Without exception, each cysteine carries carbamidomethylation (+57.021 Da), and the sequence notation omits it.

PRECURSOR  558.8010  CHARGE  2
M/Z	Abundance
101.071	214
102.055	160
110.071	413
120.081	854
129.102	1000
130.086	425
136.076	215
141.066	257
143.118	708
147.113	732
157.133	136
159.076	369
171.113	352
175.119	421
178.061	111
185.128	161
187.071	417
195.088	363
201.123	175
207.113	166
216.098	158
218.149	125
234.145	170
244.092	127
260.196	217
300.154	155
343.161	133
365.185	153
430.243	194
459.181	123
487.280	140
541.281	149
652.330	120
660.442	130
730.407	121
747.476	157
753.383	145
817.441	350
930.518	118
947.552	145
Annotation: 147.113 y1 +K, 260.196 y2 +I, 730.407 y6, 817.441 y7 +S, 930.518 y8 +L, 187.071 b2 +GE, 300.154 b3 +L, 129.102 y1-H2O, 130.086 y1-NH3, 159.076 a2, 343.161 NEV internal, 459.181 SQNE internal, 101.071 imm(Q), 102.055 imm(E)
Suggested sequence: GELSQNEVIK
Match confidence: 99%
Other possibilities: none in contention
Formula: C47H81N13O18
Error: +4.6 ppm
Protein's organism: Neurospora crassa
Measured neutral mass: 1115.587 Da

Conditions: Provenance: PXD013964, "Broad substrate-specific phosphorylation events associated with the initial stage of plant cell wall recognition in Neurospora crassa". Sample organism: Neurospora crassa. Sample conditions: strain: FGSC 2489; genotype: wild type; medium: Vogel's salts, pre-grown on 2% sucrose; treatment: glucomannodextrins; dose: 2 mM; time: 2 minute. Proteolysis was carried out with trypsin. Mass spectrometer used: Q Exactive.